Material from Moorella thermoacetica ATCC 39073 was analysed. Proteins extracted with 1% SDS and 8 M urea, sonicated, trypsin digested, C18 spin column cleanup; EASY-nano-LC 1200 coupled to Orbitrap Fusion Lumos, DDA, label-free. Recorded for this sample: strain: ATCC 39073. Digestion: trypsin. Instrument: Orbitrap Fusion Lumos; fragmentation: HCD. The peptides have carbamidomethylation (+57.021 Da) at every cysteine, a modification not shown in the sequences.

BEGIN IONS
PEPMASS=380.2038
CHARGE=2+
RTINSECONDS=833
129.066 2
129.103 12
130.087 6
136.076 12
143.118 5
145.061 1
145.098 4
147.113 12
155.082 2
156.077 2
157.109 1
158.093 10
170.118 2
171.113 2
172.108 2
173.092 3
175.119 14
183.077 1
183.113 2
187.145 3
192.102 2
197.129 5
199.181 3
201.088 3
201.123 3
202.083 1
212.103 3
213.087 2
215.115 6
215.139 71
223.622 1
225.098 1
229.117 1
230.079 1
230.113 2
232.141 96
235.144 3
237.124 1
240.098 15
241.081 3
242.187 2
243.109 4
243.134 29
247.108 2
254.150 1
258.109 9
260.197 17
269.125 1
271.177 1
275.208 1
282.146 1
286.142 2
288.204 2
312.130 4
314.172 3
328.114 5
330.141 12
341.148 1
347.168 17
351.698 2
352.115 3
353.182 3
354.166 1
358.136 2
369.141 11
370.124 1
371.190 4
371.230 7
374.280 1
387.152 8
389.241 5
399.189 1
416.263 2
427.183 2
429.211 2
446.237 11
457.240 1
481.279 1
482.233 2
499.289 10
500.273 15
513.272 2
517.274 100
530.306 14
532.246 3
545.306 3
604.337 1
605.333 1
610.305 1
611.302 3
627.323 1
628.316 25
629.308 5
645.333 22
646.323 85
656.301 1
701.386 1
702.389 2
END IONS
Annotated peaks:
517.274: y5+
232.141: y2+
215.139: a2+
243.134: b2+
347.168: y3+
175.119: y1+
330.141: y3-NH3+
446.237: y4+
158.093: y1-NH3+
215.115: y2-NH3+
143.118: int AV-CO
314.172: b3+
173.092: int EA-CO
201.088: int EA
429.211: y4-NH3+
286.142: int AVD
171.113: int AV
183.077: int EA-H2O
157.109: y1-H2O+
223.622: y4++
Top candidate: IEAVDGR (prob. 99%)
Intensity explained: 49%; Bonds covered: 5 of 6; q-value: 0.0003; Measured neutral mass: 758.393 Da; Order taken from the database: I1-E2